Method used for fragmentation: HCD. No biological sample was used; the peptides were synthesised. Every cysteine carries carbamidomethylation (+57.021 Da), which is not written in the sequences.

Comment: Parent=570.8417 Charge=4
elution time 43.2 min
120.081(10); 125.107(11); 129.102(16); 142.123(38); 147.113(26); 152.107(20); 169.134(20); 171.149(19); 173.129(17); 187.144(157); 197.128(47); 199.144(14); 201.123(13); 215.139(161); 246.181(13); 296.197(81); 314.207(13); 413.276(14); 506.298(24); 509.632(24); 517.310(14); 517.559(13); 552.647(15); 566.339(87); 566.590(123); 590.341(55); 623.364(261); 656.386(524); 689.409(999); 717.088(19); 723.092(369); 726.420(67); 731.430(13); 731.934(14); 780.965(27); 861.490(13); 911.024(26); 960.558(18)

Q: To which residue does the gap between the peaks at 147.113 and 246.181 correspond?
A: The gap is 99.068, which matches valine (V), residue mass 99.068.

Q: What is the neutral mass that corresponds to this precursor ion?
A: Neutral mass: 2279.338 Da; formula: (m/z − 1.00728) × 4.

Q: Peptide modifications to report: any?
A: No modification to report.

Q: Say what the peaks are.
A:
mz,ion
147.113,y1
246.181,y2
506.298,y4
509.632,y14(3+)
552.647,y15(3+)
590.341,y16(3+)
623.364,y17(3+)
656.386,y18(3+)
689.409,y19(3+)
517.310,y19(4+)
723.092,y20(3+)
215.139,b2
314.207,b3
413.276,b4
129.102,y1-H2O
197.128,b2-H2O
296.197,b3-H2O
187.144,a2
566.339,parent-H2O(4+)
566.590,parent-NH3(4+)
171.149,int. VV-CO
173.129,int. TV-CO
199.144,int. VV
201.123,int. TV
517.559,y19(4+) iso1

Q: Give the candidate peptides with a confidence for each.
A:
- LTVVVLEARGLRPGLAEPYVK [very high, 99%]